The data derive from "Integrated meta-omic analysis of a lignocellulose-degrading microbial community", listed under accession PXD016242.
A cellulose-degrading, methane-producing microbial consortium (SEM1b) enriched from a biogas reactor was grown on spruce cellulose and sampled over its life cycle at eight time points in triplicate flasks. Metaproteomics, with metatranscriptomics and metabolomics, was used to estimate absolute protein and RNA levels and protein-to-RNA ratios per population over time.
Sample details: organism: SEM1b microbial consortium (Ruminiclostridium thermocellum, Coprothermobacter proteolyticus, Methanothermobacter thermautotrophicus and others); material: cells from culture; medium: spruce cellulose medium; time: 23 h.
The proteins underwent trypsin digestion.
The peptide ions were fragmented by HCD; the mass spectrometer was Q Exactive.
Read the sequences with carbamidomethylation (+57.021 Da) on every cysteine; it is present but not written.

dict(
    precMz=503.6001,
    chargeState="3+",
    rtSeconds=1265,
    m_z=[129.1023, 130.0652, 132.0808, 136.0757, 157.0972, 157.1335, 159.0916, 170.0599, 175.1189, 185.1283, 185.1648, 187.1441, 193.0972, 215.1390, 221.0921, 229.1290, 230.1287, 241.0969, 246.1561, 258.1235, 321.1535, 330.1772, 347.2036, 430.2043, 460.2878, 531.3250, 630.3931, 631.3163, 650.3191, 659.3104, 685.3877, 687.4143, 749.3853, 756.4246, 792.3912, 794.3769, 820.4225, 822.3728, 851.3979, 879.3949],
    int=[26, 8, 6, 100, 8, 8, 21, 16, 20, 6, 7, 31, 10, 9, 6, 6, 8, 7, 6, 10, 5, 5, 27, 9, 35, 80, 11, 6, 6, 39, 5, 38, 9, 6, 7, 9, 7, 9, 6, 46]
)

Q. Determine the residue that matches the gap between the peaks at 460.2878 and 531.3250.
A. The spacing comes out at 71.0372. That corresponds to alanine (A), residue mass 71.0371.

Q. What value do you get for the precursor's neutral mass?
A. 1507.778 Da. Working: subtract the proton mass 1.00728 from the m/z, then multiply by 3.

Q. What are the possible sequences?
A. GRTDATGYGVALTAR - 99%

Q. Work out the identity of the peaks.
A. 129.1023 (GV-CO internal) | 136.0757 (imm Y) | 157.0972 (GV internal) | 157.1335 (AL-CO internal) | 175.1189 (y1) | 185.1283 (AL internal) | 187.1441 (LT-CO internal) | 193.0972 (GY-CO internal) | 215.1390 (LT internal) | 221.0921 (GY internal) | 229.1290 (y2-NH3) | 246.1561 (y2) | 321.1535 (b7-H2O^2+) | 330.1772 (y3-NH3) | 347.2036 (y3) | 430.2043 (b4) | 460.2878 (y4) | 531.3250 (y5) | 630.3931 (y6) | 631.3163 (a7) | 659.3104 (b7) | 687.4143 (y7) | 794.3769 (a8) | 822.3728 (b8) | 851.3979 (a9) | 879.3949 (b9)